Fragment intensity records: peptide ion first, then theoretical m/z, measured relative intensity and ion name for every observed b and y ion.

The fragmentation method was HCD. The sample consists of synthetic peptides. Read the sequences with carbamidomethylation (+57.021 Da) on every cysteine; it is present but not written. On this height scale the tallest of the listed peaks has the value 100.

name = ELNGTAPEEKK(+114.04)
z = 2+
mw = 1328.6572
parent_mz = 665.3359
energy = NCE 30
# Peak m/z	int	Ion
243.134	10	b2+
261.156	7	y1+
357.177	2	b3+
372.698	5	y5++
389.251	9	y2+
414.198	2	b4+
515.246	2	b5+
518.293	8	y3+
535.262	5	b10++
544.273	4	y9++
586.283	2	b6+
647.336	9	y4+
744.389	100	y5+
815.426	37	y6+
916.473	11	y7+
973.495	19	y8+
1087.538	15	y9+

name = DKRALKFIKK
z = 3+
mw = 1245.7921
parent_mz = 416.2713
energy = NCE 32
# Peak m/z	int	Ion
147.113	92	y1+
244.129	3	b2+
268.184	28	y4++
275.208	49	y2+
292.679	14	b5++
332.231	11	y5++
356.727	100	b6++
388.292	31	y3+
400.230	18	b3+
424.292	5	y7++
430.261	68	b7++
471.267	22	b4+
486.803	52	b8++
502.342	42	y8++
535.360	88	y4+
550.851	57	b9++
584.352	52	b5+
663.455	14	y5+
712.446	35	b6+
859.515	20	b7+
972.599	23	b8+

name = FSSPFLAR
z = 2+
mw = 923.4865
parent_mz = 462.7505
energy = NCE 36
# Peak m/z	int	Ion
175.119	37	y1+
235.108	13	b2+
246.156	17	y2+
302.184	37	y5++
359.240	50	y3+
419.193	3	b4+
506.309	74	y4+
603.361	100	y5+
690.393	60	y6+
777.425	57	y7+

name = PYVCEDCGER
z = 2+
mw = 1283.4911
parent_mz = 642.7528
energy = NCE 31
# Peak m/z	int	Ion
175.119	9	y1+
261.123	82	b2+
360.192	17	b3+
361.183	4	y3+
463.161	7	y7++
512.695	2	y8++
520.222	3	b4+
521.214	30	y4+
594.226	2	y9++
636.241	18	y5+
649.265	1	b5+
764.292	3	b6+
765.283	22	y6+
925.314	95	y7+
1024.382	100	y8+
1187.446	41	y9+